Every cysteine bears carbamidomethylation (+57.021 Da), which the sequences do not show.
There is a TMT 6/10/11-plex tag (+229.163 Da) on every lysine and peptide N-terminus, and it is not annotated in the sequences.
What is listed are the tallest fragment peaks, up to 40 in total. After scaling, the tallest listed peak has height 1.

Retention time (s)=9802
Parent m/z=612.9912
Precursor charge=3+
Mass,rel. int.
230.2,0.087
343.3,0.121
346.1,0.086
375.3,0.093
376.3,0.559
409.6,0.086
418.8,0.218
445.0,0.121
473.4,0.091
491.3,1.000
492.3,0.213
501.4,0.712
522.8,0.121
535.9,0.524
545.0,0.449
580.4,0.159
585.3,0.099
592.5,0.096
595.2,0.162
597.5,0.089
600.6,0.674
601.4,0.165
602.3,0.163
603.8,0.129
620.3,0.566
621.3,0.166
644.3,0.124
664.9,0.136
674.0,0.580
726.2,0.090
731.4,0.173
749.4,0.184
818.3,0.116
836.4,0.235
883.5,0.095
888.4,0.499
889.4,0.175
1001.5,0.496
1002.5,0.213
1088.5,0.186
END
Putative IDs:
#1 ILGMDELSEEDK 99%
Molecular formula: C73[13C]8H135N15[15N]2O28S
Calculated mass: 1835.9592 Da
Mass error: -4.1 ppm
Intensity explained: 83%
Backbone bonds with an ion: 8 of 11
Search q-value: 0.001
Species: Mus musculus
Neutral mass: 1835.952 Da
Cleavage: one end was not made by the enzyme
Order taken from the database: L2-M4, D5-E6
Ions assigned: 491.3 is y2 | 501.4 is b7^2 | 600.6 is b9-H2O^2 | 674.0 is b10^2 | 620.3 is y3 | 376.3 is y1 | 535.9 is b8-H2O^2 | 888.4 is b6 | 1001.5 is b7 | 545.0 is b8^2 | 836.4 is y5 | 418.8 is y5^2 | 492.3 is y2 13C | 1002.5 is b7 13C | 1088.5 is b8 | 749.4 is y4 | 889.4 is b6 13C | 621.3 is y3 13C | 664.9 is b10-H2O^2 | 644.3 is b4 | 343.3 is b1 | 445.0 is b6^2 | 818.3 is y5-H2O | 375.3 is y4^2 | 473.4 is y2-H2O | 597.5 is y8^2

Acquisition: The sample was prepared from Mus musculus. Proteins were proteolysed with trypsin. Data were collected with CID fragmentation on Orbitrap Fusion Lumos. Expect fragment mass errors of up to 0.5 m/z.